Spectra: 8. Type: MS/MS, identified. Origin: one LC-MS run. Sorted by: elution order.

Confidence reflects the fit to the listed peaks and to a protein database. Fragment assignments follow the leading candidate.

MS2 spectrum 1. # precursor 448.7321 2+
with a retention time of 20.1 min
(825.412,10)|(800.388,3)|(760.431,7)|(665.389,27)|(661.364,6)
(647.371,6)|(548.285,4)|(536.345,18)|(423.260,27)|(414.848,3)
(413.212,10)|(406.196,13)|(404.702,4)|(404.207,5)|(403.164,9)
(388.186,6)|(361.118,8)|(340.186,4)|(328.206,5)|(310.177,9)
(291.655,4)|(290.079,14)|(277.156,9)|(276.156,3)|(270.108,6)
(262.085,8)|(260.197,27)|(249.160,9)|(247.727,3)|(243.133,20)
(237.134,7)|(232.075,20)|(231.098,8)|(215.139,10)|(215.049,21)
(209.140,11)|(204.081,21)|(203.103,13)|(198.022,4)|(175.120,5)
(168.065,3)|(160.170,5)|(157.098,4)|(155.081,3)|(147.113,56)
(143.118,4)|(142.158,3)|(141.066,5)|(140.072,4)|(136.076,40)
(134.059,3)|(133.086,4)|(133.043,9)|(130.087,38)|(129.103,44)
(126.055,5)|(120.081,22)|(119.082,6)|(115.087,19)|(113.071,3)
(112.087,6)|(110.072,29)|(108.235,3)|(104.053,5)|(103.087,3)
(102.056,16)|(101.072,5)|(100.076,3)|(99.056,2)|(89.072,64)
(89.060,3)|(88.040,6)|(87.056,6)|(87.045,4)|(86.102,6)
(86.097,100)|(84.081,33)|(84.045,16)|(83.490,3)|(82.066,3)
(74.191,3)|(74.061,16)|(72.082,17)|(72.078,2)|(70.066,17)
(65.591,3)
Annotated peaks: 84.045 Imm-E-H2O; 84.081 Imm-K-NH3; 86.097 Imm-L/I; 102.056 Imm-E; 129.103 y1-H2O; 130.087 y1-NH3; 133.043 Imm-C(cam); 136.076 Imm-Y; 147.113 y1; 204.081 a2; 232.075 b2; 260.197 y2; 361.118 b3; 388.186 EIY-H2O internal; 403.164 C(cam)EI internal; 404.207 y6-H2O(2+); 404.702 y6-NH3(2+); 406.196 EIY internal; 413.212 y6(2+); 423.260 y3; 536.345 y4; 647.371 y5-H2O; 665.389 y5; 825.412 y6
Leading candidate: AC(cam)EIYLK 99%

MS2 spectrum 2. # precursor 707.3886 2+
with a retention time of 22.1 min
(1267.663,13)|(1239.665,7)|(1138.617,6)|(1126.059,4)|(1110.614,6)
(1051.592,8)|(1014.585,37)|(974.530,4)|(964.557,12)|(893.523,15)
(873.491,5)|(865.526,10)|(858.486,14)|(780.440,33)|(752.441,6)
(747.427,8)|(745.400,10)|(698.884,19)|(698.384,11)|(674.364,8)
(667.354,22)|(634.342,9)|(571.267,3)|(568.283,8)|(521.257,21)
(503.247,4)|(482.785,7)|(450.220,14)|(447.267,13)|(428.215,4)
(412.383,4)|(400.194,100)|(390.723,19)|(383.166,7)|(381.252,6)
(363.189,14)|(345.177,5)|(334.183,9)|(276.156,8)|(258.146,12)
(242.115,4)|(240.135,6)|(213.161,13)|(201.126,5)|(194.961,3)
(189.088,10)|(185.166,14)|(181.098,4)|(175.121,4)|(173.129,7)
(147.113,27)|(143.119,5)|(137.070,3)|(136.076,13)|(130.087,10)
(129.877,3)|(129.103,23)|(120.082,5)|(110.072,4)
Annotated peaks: 129.103 y1-H2O; 130.087 y1-NH3; 147.113 y1; 185.166 VL-CO internal; 213.161 VL internal; 258.146 y2-H2O; 276.156 y2; 334.183 b7(2+); 345.177 y3-H2O; 363.189 y3; 381.252 PAVL internal; 383.166 b4-NH3; 390.723 b8(2+); 400.194 b4; 447.267 b9(2+); 450.220 y4; 482.785 b10(2+); 503.247 y5-H2O; 521.257 y5; 568.283 b6; 634.342 y6; 667.354 b7; 698.384 parent-H2O(2+); 698.884 parent-NH3(2+); 747.427 y7; 752.441 a8; 780.440 b8; 865.526 a9; 893.523 b9; 964.557 b10; 1014.585 y10; 1051.592 b11; 1138.617 b12; 1239.665 y13-H2O; 1267.663 b13
Leading candidate: RAGDPAVLIASSEK 99%

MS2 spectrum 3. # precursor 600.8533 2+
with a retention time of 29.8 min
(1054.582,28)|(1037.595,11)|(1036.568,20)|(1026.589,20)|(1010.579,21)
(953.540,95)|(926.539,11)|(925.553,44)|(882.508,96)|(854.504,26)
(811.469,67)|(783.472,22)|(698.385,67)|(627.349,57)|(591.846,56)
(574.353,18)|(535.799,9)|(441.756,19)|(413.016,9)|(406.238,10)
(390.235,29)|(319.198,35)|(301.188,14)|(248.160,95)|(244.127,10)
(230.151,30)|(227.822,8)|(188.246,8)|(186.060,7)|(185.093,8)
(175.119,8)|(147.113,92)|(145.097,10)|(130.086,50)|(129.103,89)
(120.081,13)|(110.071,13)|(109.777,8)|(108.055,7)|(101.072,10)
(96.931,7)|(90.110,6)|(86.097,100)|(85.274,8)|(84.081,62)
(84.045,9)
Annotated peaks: 84.045 Imm-E-H2O; 84.081 Imm-K-NH3; 86.097 Imm-L/I; 129.103 y1-H2O; 130.086 y1-NH3; 147.113 y1; 230.151 y2-H2O; 244.127 AAT internal; 248.160 y2; 301.188 y3-H2O; 319.198 y3; 390.235 y4; 406.238 b7(2+); 441.756 b8(2+); 535.799 y10-NH3(2+); 574.353 y6; 591.846 parent-H2O(2+); 627.349 b5; 698.385 b6; 783.472 a7; 811.469 b7; 882.508 b8; 925.553 a9; 953.540 b9; 1026.589 a10; 1054.582 b10
Leading candidate: LRLEDALAATK 99%

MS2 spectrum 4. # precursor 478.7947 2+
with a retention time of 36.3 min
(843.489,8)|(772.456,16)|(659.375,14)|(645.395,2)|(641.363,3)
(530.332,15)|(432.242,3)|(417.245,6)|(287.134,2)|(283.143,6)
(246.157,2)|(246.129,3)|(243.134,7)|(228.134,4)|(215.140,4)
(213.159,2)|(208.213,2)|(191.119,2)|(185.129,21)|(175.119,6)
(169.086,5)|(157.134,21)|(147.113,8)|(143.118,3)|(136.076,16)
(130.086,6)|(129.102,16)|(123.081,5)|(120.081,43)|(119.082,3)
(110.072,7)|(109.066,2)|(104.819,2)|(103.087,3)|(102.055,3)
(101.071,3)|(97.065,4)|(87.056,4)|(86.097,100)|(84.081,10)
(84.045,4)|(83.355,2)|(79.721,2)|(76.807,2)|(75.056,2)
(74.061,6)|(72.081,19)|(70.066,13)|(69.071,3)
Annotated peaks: 84.045 Imm-E-H2O; 86.097 Imm-L/I; 102.055 Imm-E; 157.134 a2; 175.119 y1; 185.129 b2; 215.140 LE-CO internal; 243.134 LE internal; 287.134 y2-NH3; 417.245 y3; 530.332 y4; 641.363 y5-H2O; 659.375 y5; 772.456 y6; 843.489 y7
Leading candidate: LALEIIER 99%

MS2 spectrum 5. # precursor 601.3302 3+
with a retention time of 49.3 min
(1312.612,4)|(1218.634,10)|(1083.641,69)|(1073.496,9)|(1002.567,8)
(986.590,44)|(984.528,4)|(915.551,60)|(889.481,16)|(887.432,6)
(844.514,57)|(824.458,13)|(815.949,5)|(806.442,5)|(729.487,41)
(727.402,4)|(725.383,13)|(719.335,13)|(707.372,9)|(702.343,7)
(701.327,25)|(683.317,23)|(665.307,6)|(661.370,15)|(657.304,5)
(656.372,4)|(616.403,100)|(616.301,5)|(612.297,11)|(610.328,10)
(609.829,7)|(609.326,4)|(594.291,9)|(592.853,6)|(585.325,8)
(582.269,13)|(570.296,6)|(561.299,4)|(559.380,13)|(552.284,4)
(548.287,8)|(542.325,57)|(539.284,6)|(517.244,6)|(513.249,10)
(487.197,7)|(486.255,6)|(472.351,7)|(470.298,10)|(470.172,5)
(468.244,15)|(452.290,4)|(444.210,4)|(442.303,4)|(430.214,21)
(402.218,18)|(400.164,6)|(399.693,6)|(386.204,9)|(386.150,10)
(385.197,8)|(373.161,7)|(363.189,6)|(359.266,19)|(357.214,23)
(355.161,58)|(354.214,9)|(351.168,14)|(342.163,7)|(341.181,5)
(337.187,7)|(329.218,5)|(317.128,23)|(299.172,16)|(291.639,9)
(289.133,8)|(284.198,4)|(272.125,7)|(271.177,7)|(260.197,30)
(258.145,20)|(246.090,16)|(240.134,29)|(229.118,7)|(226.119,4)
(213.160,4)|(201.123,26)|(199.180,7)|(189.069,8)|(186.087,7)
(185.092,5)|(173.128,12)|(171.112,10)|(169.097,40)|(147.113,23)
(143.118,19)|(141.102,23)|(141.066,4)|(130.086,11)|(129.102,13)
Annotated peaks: 129.102 y1-H2O; 130.086 y1-NH3; 141.102 PA-CO internal; 143.118 LG-CO internal; 147.113 y1; 169.097 PA internal; 171.112 LG internal; 173.128 LS-CO internal; 186.087 GGA internal; 189.069 b2; 201.123 LS internal; 213.160 IV internal; 229.118 DL internal; 240.134 PAA internal; 246.090 b3; 258.145 LGS internal; 260.197 y2; 289.133 a4; 299.172 GGAL internal; 317.128 b4; 341.181 TPAA internal; 355.161 PAAD internal; 357.214 GSIV internal; 359.266 y3; 402.218 a5; 430.214 b5; 468.244 PAADL internal; 472.351 y4; 517.244 b6; 542.325 y11(2+); 559.380 y5; 592.853 y12(2+); 616.403 y6; 701.327 b8-H2O; 719.335 b8; 729.487 y7; 844.514 y8; 887.432 b10; 915.551 y9; 986.590 y10; 1073.496 b12; 1083.641 y11; 1312.612 b15-H2O
Leading candidate: MGGALSTTPAADLGSIVIK 99%

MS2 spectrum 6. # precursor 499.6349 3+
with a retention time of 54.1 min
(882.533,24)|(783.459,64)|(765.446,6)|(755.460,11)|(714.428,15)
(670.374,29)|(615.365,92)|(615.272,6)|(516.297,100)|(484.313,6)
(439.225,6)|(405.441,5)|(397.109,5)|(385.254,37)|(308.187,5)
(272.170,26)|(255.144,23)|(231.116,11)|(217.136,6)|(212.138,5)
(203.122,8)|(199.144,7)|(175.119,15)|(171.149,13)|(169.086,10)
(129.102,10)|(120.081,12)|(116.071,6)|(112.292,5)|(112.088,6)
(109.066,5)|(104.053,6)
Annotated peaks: 104.053 Imm-M; 112.088 Imm-R-NH3; 171.149 VV-CO internal; 175.119 y1; 199.144 VV internal; 203.122 VM-CO internal; 231.116 VM internal; 255.144 y2-NH3; 272.170 y2; 308.187 y5(2+); 385.254 y3; 484.313 b4; 516.297 y4; 615.365 y5; 670.374 b6; 714.428 y6; 765.446 b7-H2O; 783.459 b7; 882.533 b8
Leading candidate: KLELEGLVVMIPR 99%

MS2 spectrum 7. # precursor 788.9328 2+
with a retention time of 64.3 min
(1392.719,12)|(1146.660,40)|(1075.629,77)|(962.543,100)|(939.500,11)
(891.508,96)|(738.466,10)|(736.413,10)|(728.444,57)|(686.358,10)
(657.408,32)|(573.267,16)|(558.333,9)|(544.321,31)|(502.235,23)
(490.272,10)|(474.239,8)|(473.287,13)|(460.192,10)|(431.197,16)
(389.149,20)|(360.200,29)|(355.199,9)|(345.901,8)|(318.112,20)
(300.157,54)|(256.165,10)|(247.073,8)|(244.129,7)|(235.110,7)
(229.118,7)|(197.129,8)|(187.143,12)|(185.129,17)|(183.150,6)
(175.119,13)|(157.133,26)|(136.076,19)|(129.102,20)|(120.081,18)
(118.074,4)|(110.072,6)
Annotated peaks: 136.076 Imm-Y; 157.133 a2; 175.119 y1; 185.129 b2; 229.118 LD internal; 235.110 AY internal; 247.073 DM internal; 256.165 ALA internal; 300.157 b3; 318.112 DMA internal; 360.200 y4; 431.197 b4; 473.287 y5; 474.239 a5; 502.235 b5; 544.321 y6; 657.408 y7; 686.358 b7; 728.444 y8; 891.508 y9; 962.543 y10; 1075.629 y11; 1146.660 y12
Leading candidate: ALDMALAYALAIGGAR 99%

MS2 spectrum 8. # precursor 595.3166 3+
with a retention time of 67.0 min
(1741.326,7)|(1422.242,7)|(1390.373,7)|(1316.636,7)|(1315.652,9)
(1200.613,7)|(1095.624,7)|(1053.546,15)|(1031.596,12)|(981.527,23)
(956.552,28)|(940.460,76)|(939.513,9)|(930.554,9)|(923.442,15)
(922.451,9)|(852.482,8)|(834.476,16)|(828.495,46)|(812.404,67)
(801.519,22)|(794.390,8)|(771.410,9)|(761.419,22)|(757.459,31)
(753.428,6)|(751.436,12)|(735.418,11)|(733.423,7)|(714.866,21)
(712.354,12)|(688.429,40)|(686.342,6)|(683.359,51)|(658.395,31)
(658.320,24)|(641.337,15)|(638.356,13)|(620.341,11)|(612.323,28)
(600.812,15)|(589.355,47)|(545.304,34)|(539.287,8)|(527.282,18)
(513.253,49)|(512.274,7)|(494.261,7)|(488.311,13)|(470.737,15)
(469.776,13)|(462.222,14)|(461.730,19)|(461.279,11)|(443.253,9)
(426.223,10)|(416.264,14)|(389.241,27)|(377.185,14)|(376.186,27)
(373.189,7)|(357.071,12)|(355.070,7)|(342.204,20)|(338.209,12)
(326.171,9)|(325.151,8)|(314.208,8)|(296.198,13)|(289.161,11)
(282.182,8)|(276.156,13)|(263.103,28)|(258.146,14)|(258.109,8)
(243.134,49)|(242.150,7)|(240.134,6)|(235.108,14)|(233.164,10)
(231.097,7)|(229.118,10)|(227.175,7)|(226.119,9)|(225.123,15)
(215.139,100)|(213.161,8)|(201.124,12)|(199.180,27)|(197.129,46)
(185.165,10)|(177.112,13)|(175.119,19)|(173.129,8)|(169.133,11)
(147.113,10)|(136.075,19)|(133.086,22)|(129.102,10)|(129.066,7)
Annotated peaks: 175.119 y1; 215.139 a2; 225.123 b2-H2O; 240.134 AVS-H2O internal; 243.134 b2; 258.146 AVS internal; 289.161 y2; 338.209 b3-H2O; 342.204 LID internal; 376.186 IDF internal; 426.223 y3; 461.730 y8-H2O(2+); 462.222 y8-NH3(2+); 470.737 y8(2+); 513.253 y4; 527.282 y9(2+); 600.812 y10(2+); 612.323 y5; 658.320 y11(2+); 683.359 y6; 714.866 y12(2+); 771.410 y13(2+); 794.390 y7-H2O; 812.404 y7; 922.451 y8-H2O; 923.442 y8-NH3; 940.460 y8; 1053.546 y9; 1200.613 y10; 1315.652 y11
Leading candidate: ELLIDFIQEAVSHNR 99%

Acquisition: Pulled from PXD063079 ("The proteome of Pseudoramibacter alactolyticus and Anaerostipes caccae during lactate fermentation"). Organisms in this study: Anaerostipes caccae and Pseudoramibacter alactolyticus. Experimental condition: material: cells; time: mid-exponential phase. Enzymatic digestion was performed using trypsin. Which instrument and fragmentation? Q Exactive and HCD.